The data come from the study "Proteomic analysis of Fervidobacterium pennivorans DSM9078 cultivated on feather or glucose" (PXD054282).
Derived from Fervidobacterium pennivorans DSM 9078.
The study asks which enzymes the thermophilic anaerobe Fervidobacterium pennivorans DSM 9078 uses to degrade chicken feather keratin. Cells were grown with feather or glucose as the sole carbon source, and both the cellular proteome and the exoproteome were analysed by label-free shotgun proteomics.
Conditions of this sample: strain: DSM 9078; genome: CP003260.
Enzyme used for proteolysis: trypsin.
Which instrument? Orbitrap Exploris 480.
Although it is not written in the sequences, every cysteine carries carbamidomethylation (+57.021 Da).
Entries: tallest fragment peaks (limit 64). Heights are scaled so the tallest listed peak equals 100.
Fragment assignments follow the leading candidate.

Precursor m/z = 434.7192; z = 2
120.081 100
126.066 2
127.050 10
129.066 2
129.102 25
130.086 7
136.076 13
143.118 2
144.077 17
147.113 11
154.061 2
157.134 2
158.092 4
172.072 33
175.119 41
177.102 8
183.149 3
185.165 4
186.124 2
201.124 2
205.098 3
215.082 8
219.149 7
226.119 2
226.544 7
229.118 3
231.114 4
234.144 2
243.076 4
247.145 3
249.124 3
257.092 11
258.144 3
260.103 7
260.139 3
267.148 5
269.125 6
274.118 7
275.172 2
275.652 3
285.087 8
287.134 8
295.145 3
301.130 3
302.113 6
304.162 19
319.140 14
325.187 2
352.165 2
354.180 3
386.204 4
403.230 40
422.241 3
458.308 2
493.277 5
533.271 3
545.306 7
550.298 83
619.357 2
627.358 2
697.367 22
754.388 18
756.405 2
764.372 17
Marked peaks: y1 +R (175.119), y2 +E (304.162), y3 +V (403.230), y4 +F (550.298), y4(2+) (275.652), y5 +F (697.367), y6 +G (754.388), b2 +NG (172.072), b3 +F (319.140), y1-17 (158.092), y2-17 (287.134), y3-17 (386.204), y4-17 (533.271), b2-18 (154.061), b3-18 (301.130), b3-17 (302.113), a2 (144.077), int. GF-28 (177.102), int. VE-28 (201.124), int. GF (205.098), int. FV-28 (219.149), int. VE (229.118), int. FV (247.145), int. FF-28 (267.148), int. FF (295.145), int. GFF (352.165), imm. F (120.081)
Proposed peptide: NGFFVER
Match probability: 99%
Molecular formula: C40H57N11O11 | Monoisotopic mass: 867.4239 Da | Share of listed intensity explained: 69% | Bond coverage: 6 of 6 | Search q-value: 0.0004 | Organism: Fervidobacterium pennivorans